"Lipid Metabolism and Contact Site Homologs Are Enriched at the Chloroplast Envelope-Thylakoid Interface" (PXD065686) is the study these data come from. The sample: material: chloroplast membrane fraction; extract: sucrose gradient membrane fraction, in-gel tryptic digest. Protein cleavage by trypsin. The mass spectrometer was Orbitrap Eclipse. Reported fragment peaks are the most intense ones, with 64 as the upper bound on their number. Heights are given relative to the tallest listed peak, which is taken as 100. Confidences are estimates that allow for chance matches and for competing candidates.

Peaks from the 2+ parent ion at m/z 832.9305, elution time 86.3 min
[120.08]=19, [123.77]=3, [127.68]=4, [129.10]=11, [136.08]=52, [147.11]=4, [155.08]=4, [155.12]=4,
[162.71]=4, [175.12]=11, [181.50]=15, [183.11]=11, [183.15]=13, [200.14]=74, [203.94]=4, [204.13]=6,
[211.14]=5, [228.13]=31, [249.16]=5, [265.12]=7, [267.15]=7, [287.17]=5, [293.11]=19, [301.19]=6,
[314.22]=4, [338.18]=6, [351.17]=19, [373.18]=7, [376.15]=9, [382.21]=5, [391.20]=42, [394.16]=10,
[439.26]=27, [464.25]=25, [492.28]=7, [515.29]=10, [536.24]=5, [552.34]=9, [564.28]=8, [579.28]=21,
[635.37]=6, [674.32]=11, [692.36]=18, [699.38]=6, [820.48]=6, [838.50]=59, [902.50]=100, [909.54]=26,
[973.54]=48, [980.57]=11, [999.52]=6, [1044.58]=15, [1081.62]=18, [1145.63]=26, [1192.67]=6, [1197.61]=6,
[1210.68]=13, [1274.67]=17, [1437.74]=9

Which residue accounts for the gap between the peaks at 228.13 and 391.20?
Observed difference: 163.07. Matching residue: tyrosine (Y). Residue mass: 163.06.

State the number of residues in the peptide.
Peptide length = 15 residues.

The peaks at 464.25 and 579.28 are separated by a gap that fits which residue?
Here the gap is 115.03, a match for aspartate (D) with its residue mass of 115.03.

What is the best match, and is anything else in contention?
NLYETAAPLLDIM(+15.99)GK
Certainty: 0.99

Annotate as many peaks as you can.
129.10: y1-18, 136.08: imm. Y, 147.11: y1, 183.15: int. PL-28, 200.14: a2, 204.13: y2, 211.14: int. PL, 228.13: b2, 265.12: int. YE-28, 287.17: y3-64, 293.11: int. YE, 351.17: y3, 376.15: int. DIM(+15.99), 391.20: b3, 394.16: int. YET, 439.26: int. PLLD, 464.25: y4, 515.29: y5-64, 552.34: int. PLLDI, 579.28: y5, 692.36: y6, 838.50: y8-64, 902.50: y8, 909.54: y9-64, 973.54: y9, 1044.58: y10, 1081.62: y11-64, 1145.63: y11, 1274.67: y12, 1437.74: y13

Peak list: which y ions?
y1, y2, y3, y4, y5, y6, y8, y9, y10, y11, y12 and y13.

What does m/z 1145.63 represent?
The ion y11 accounts for m/z 1145.63: the last 11 residues (TAAPLLDIMGK), charge 1+.

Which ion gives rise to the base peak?
Identity of m/z 902.50: y8 - the last 8 residues (PLLDIMGK), charge 1+.